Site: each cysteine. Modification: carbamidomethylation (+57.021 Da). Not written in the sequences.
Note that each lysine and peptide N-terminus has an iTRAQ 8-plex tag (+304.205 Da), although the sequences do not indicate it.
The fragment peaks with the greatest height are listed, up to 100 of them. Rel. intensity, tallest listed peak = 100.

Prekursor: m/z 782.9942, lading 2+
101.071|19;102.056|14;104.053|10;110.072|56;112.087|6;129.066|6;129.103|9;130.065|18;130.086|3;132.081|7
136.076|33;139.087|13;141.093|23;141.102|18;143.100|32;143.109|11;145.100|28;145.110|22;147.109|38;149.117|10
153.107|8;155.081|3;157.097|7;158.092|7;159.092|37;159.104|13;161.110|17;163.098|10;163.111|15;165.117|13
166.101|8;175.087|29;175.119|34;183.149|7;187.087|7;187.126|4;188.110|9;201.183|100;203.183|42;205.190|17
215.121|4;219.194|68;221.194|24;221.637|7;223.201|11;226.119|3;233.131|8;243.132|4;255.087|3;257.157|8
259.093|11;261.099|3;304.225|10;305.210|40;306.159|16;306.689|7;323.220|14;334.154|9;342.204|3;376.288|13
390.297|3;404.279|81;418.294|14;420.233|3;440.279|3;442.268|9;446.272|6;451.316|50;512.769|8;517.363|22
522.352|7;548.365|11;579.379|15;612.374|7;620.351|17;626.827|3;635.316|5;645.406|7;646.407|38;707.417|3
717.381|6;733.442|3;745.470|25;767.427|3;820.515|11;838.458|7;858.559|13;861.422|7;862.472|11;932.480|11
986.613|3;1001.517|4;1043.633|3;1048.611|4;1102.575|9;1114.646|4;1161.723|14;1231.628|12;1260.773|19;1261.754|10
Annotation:
  451.32 y1
  522.35 y2
  579.38 y3
  820.52 y5
  404.28 b1
  517.36 b2
  646.41 b3
  745.47 b4
  858.56 b5
  986.61 b6
  1043.63 b7
  376.29 a1
  101.07 Q immonium
  102.06 E immonium
  305.21 cleaved tag
Hits:
1. VIEVLQGAK (confidence 99%)
Mods: only the fixed ones
Calculated mass: 1563.9810 Da
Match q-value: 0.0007
Precursor neutral mass: 1563.974 Da

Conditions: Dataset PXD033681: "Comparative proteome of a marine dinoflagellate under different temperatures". The sample was sourced from Prorocentrum donghaiense. Experimental condition: material: cells; medium: K medium in filtered seawater (30 psu); itraq mix: 19, 22, 25 and 28 °C, two biological replicates each. The digest was prepared with trypsin. The peptide ions were fragmented by HCD; the mass spectrometer was Q Exactive.